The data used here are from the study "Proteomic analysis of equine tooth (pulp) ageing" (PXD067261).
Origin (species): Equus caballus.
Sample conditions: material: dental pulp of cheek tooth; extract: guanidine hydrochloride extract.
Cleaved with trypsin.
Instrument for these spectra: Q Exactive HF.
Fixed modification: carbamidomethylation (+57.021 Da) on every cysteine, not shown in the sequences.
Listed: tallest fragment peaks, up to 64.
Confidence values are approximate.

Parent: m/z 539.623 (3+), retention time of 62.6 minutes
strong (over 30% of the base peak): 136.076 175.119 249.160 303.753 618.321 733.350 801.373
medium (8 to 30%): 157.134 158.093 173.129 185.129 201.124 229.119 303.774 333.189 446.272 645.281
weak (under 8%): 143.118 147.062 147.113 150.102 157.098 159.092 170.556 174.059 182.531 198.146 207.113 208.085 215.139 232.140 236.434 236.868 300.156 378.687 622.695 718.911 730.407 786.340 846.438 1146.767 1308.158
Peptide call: LAVEALSSLDGDLTGR [0.99]
PTMs: none; Elemental formula: C68H117N19O26; Calculated mass: 1615.8417 Da; Share of listed intensity explained: 33%; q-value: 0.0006; Source protein: Creatine kinase B-type (CKB, A0A9L0S9S1); Residues: 239-254; Observed mass: 1615.847 Da
Interpreted peaks: 733.350 (y7), 175.119 (y1), 618.321 (y6), 157.134 (a2), 333.189 (y3), 446.272 (y4), 185.129 (b2), 158.093 (y1-NH3), 300.156 (internal AVE), 846.438 (y8), 232.140 (y2)